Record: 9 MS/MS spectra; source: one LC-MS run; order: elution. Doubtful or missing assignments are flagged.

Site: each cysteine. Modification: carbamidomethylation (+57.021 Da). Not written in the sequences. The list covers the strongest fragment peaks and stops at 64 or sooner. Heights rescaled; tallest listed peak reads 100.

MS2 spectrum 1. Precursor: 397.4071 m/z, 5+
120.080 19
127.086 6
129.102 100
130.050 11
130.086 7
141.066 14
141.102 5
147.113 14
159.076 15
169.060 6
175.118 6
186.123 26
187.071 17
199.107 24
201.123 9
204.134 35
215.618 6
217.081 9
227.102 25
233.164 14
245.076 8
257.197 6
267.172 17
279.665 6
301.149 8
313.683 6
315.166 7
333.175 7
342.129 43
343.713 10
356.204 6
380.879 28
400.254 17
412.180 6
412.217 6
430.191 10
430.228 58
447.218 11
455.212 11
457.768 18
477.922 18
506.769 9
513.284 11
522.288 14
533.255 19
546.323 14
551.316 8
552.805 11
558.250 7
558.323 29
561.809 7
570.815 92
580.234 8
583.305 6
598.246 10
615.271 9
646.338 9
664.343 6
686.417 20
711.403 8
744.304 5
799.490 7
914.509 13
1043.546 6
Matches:
#1 VGKN(+0.98)EQGEPEDLKKPEGK | tentative
#2 VGKNEQ(+0.98)GEPEDLKKPEGK | tentative
Localization is not certain.
Fragment matches for the first candidate: 147.113 -> y1 | 204.134 -> y2 | 333.175 -> y3 | 430.228 -> y4 | 215.618 -> y4²⁺ | 558.323 -> y5 | 279.665 -> y5²⁺ | 686.417 -> y6 | 343.713 -> y6²⁺ | 400.254 -> y7²⁺ | 267.172 -> y7³⁺ | 457.768 -> y8²⁺ | 522.288 -> y9²⁺ | 570.815 -> y10²⁺ | 380.879 -> y10³⁺ | 130.086 -> y1-NH3 | 186.123 -> y2-H2O | 315.166 -> y3-H2O | 412.217 -> y4-H2O | 513.284 -> y9-H2O²⁺ | 561.809 -> y10-H2O²⁺ | 129.102 -> a2 | 257.197 -> a3 | 159.076 -> int GE-CO | 169.060 -> int GE-H2O | 187.071 -> int GE | 199.107 -> int EP-CO | 217.081 -> int N(+0.98)E-CO | 227.102 -> int EP | 245.076 -> int N(+0.98)E | 301.149 -> int GKN(+0.98) | 342.129 -> int PED | 412.180 -> int QGEP | 430.191 -> int GKN(+0.98)E | 455.212 -> int PEDL | 583.305 -> int PEDLK | 711.403 -> int PEDLKK

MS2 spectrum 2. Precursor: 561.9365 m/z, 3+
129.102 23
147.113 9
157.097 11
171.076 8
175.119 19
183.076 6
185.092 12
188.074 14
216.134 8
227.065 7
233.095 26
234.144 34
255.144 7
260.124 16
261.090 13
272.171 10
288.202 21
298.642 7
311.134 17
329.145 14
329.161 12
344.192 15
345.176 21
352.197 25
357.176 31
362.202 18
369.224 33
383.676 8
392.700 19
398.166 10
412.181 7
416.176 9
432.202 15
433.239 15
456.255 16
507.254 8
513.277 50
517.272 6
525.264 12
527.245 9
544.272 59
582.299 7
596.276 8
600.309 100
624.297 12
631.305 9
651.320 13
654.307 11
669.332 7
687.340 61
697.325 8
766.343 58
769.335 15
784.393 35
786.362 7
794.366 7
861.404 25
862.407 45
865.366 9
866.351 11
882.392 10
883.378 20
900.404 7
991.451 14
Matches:
#1 QN(+0.98)GKLEDNPSSGSPPR | firm
Fragment matches: 175.119 -> y1 | 272.171 -> y2 | 369.224 -> y3 | 456.255 -> y4 | 513.277 -> y5 | 600.309 -> y6 | 687.340 -> y7 | 784.393 -> y8 | 392.700 -> y8²⁺ | 786.362 -> b7 | 900.404 -> b8 | 255.144 -> y2-NH3 | 352.197 -> y3-NH3 | 582.299 -> y6-H2O | 669.332 -> y7-H2O | 227.065 -> b2-NH3 | 412.181 -> b4-NH3 | 525.264 -> b5-NH3 | 654.307 -> b6-NH3 | 769.335 -> b7-NH3 | 882.392 -> b8-H2O | 883.378 -> b8-NH3 | 157.097 -> int PS-CO | 185.092 -> int PS | 329.145 -> int PSSG | 416.176 -> int PSSGS

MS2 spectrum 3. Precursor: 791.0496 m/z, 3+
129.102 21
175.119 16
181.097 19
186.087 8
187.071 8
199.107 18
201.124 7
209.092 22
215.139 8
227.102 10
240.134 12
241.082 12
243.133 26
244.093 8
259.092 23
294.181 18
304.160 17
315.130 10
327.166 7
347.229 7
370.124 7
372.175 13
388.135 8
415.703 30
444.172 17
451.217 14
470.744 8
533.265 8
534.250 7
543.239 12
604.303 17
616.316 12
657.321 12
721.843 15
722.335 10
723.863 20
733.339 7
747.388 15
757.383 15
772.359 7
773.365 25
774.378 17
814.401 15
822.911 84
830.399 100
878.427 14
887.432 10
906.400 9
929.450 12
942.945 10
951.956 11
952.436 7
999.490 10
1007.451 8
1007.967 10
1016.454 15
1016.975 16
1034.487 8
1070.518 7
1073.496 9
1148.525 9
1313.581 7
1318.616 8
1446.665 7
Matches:
#1 EPIEEEPTGAGLNKDKETEER | firm
Fragment matches: 175.119 -> y1 | 304.160 -> y2 | 534.250 -> y4 | 723.863 -> y13²⁺ | 774.378 -> y14²⁺ | 822.911 -> y15²⁺ | 887.432 -> y16²⁺ | 951.956 -> y17²⁺ | 227.102 -> b2 | 1034.487 -> b19²⁺ | 814.401 -> y15-NH3²⁺ | 878.427 -> y16-H2O²⁺ | 942.945 -> y17-H2O²⁺ | 1007.967 -> y18-NH3²⁺ | 209.092 -> b2-H2O | 451.217 -> b4-H2O | 199.107 -> a2 | 186.087 -> int GAG | 327.166 -> int PTGA | 370.124 -> int EEE-H2O | 372.175 -> int IEE | 388.135 -> int EEE

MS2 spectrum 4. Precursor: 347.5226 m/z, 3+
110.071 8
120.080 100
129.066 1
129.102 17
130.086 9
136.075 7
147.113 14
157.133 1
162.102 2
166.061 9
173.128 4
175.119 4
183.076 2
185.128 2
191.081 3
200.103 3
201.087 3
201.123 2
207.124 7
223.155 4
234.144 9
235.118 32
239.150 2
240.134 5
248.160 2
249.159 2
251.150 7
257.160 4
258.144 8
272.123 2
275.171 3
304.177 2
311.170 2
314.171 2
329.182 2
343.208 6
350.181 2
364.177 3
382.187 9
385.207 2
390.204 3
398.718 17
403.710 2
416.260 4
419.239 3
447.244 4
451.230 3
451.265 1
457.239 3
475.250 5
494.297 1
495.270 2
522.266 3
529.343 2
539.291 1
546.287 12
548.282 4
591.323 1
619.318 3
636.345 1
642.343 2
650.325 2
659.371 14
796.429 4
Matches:
#1 FPHLAEAQK | firm
Fragment matches: 147.113 -> y1 | 275.171 -> y2 | 475.250 -> y4 | 546.287 -> y5 | 659.371 -> y6 | 796.429 -> y7 | 398.718 -> y7²⁺ | 447.244 -> y8²⁺ | 382.187 -> b3 | 495.270 -> b4 | 129.102 -> y1-H2O | 130.086 -> y1-NH3 | 257.160 -> y2-H2O | 258.144 -> y2-NH3 | 329.182 -> y3-NH3 | 457.239 -> y4-H2O | 642.343 -> y6-NH3 | 390.204 -> y7-NH3²⁺ | 364.177 -> b3-H2O | 157.133 -> int LA-CO | 183.076 -> int AE-H2O | 185.128 -> int LA | 200.103 -> int AQ | 201.087 -> int AE | 207.124 -> int PH-CO | 223.155 -> int HL-CO | 235.118 -> int PH | 251.150 -> int HL | 272.123 -> int AEA | 314.171 -> int LAE | 385.207 -> int LAEA | 419.239 -> int PHLA | 451.230 -> int HLAE | 548.282 -> int PHLAE | 619.318 -> int PHLAEA | 110.071 -> Imm-H | 120.080 -> Imm-F

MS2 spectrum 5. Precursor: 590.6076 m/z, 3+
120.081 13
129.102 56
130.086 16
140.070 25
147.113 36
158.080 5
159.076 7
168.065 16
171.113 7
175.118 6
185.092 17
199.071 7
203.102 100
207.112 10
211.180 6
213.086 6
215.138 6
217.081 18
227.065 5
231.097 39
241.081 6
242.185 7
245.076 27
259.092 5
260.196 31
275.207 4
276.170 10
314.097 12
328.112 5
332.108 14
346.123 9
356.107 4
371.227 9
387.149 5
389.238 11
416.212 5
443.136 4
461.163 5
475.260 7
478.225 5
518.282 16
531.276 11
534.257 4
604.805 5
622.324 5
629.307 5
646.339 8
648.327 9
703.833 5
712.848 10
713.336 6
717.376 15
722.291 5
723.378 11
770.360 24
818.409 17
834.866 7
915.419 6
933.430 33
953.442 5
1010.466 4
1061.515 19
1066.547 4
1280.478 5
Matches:
#1 TEDESFKDTAQEELK | firm
Fragment matches: 147.113 -> y1 | 260.196 -> y2 | 389.238 -> y3 | 518.282 -> y4 | 646.339 -> y5 | 717.376 -> y6 | 531.276 -> y9²⁺ | 604.805 -> y10²⁺ | 648.327 -> y11²⁺ | 712.848 -> y12²⁺ | 770.360 -> y13²⁺ | 231.097 -> b2 | 346.123 -> b3 | 129.102 -> y1-H2O | 130.086 -> y1-NH3 | 242.185 -> y2-H2O | 371.227 -> y3-H2O | 629.307 -> y5-NH3 | 213.086 -> b2-H2O | 328.112 -> b3-H2O | 203.102 -> a2 | 199.071 -> int ES-H2O | 217.081 -> int ES | 227.065 -> int ED-H2O | 241.081 -> int EE-H2O | 245.076 -> int ED | 259.092 -> int EE | 276.170 -> int FK | 314.097 -> int DES-H2O | 332.108 -> int DES | 387.149 -> int QEE | 416.212 -> int KDTA | 478.225 -> int SFKD | 120.081 -> Imm-F

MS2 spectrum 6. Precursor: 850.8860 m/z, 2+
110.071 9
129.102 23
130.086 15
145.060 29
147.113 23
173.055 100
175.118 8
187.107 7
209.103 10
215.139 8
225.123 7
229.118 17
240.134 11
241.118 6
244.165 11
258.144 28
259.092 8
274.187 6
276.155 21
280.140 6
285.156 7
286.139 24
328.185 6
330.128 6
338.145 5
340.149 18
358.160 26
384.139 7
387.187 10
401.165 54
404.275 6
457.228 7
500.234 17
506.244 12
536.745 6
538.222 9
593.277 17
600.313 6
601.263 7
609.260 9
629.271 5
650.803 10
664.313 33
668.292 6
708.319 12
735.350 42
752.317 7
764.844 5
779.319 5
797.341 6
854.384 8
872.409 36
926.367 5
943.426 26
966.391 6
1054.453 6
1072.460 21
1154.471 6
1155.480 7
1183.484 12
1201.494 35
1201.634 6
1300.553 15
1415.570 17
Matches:
#1 (+43.01)-ELDVEEAHAASTEEK | firm
Fragment matches: 147.113 -> y1 | 276.155 -> y2 | 506.244 -> y4 | 593.277 -> y5 | 664.313 -> y6 | 735.350 -> y7 | 872.409 -> y8 | 536.745 -> y10²⁺ | 601.263 -> y11²⁺ | 650.803 -> y12²⁺ | 708.319 -> y13²⁺ | 173.055 -> b1 | 286.139 -> b2 | 401.165 -> b3 | 500.234 -> b4 | 629.271 -> b5 | 129.102 -> y1-H2O | 130.086 -> y1-NH3 | 387.187 -> y3-H2O | 145.060 -> a1 | 258.144 -> a2 | 209.103 -> int AH | 229.118 -> int LD | 259.092 -> int EE | 280.140 -> int AHA | 328.185 -> int LDV | 330.128 -> int EEA | 338.145 -> int EAH | 340.149 -> int VEE-H2O | 358.160 -> int VEE | 457.228 -> int LDVE | 110.071 -> Imm-H

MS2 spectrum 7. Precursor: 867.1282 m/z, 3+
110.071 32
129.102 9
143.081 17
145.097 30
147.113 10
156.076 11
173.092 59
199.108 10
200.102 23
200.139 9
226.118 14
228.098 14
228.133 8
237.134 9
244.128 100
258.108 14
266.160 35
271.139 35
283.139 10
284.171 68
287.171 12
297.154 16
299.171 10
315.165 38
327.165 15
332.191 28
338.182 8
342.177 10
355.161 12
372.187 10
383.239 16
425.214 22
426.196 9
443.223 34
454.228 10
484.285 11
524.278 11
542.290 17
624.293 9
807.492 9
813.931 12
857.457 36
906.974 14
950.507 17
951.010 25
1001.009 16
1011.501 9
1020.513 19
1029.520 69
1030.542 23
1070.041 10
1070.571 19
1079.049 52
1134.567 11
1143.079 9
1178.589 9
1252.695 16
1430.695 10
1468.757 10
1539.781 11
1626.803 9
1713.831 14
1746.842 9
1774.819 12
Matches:
#1 TAAAQVGTSVSSATN(+0.98)TSTRPIITVHK | good
Fragment matches: 147.113 -> y1 | 284.171 -> y2 | 383.239 -> y3 | 484.285 -> y4 | 857.457 -> y16²⁺ | 950.507 -> y18²⁺ | 173.092 -> b2 | 244.128 -> b3 | 315.165 -> b4 | 443.223 -> b5 | 542.290 -> b6 | 129.102 -> y1-H2O | 266.160 -> y2-H2O | 1070.571 -> y21-NH3²⁺ | 226.118 -> b3-H2O | 297.154 -> b4-H2O | 425.214 -> b5-H2O | 426.196 -> b5-NH3 | 524.278 -> b6-H2O | 145.097 -> a2 | 287.171 -> a4 | 143.081 -> int AA | 200.102 -> int AQ | 200.139 -> int QV-CO | 228.133 -> int QV | 237.134 -> int VH | 271.139 -> int AAQ | 299.171 -> int AQV | 338.182 -> int TVH | 342.177 -> int AAAQ | 110.071 -> Imm-H | 951.010 -> y18²⁺ isotope

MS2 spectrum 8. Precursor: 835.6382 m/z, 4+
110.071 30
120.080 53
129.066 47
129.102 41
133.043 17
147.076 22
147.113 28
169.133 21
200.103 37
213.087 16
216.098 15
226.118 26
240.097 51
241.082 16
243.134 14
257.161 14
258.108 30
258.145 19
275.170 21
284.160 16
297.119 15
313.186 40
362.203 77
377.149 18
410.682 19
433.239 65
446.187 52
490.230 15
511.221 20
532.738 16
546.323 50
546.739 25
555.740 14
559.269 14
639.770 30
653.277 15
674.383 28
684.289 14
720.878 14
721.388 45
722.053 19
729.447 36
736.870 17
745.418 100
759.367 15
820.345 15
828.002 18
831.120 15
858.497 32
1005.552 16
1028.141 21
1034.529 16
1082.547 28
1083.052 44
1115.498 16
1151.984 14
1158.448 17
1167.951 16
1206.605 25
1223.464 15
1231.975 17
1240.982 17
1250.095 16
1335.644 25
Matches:
#1 EQGKEEHGSGAADANQAEGHESNFIAQLASQK as its M+1 isotope | fair
Fragment matches: 147.113 -> y1 | 275.170 -> y2 | 362.203 -> y3 | 433.239 -> y4 | 546.323 -> y5 | 674.383 -> y6 | 745.418 -> y7 | 858.497 -> y8 | 736.870 -> y13²⁺ | 258.108 -> b2 | 555.740 -> b11²⁺ | 684.289 -> b14²⁺ | 129.102 -> y1-H2O | 257.161 -> y2-H2O | 258.145 -> y2-NH3 | 240.097 -> b2-H2O | 241.082 -> b2-NH3 | 297.119 -> b3-H2O | 820.345 -> b7-H2O | 410.682 -> b7-H2O²⁺ | 511.221 -> b10-H2O²⁺ | 546.739 -> b11-H2O²⁺ | 639.770 -> b13-H2O²⁺ | 831.120 -> precursor-NH3⁴⁺ | 129.066 -> int GA | 200.103 -> int QA | 216.098 -> int SQ | 313.186 -> int IAQ | 110.071 -> Imm-H | 120.080 -> Imm-F

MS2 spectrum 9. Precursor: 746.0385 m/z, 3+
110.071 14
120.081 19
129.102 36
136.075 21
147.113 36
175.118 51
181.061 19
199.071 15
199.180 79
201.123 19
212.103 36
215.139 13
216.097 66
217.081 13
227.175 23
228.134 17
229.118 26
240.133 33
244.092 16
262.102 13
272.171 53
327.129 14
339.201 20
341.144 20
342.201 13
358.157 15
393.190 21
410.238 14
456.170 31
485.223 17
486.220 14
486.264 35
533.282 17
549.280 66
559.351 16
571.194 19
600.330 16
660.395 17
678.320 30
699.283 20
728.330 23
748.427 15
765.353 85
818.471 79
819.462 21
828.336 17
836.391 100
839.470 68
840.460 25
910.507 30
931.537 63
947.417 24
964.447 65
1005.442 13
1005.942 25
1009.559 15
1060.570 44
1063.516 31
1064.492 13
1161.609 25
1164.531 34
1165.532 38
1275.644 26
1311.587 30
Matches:
#1 ILPNEDDKFTVQASEGVSMR | good
Fragment matches: 175.118 -> y1 | 393.190 -> y3 | 549.280 -> y5 | 678.320 -> y6 | 765.353 -> y7 | 836.391 -> y8 | 964.447 -> y9 | 1063.516 -> y10 | 227.175 -> b2 | 947.417 -> y9-NH3 | 199.180 -> a2 | 341.144 -> int PNE | 456.170 -> int PNED | 571.194 -> int PNEDD | 120.081 -> Imm-F

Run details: Sample source (organism): Homo sapiens. Experimental condition: clinical group: histologically normal; time: adult; material: CD8+ T cells; extract: basic reversed-phase peptide fractionation; method: basic reversed-phase fractionation, LTQ Orbitrap Elite; fraction: 11. enzyme=trypsin. Tandem mass spectra were obtained by HCD.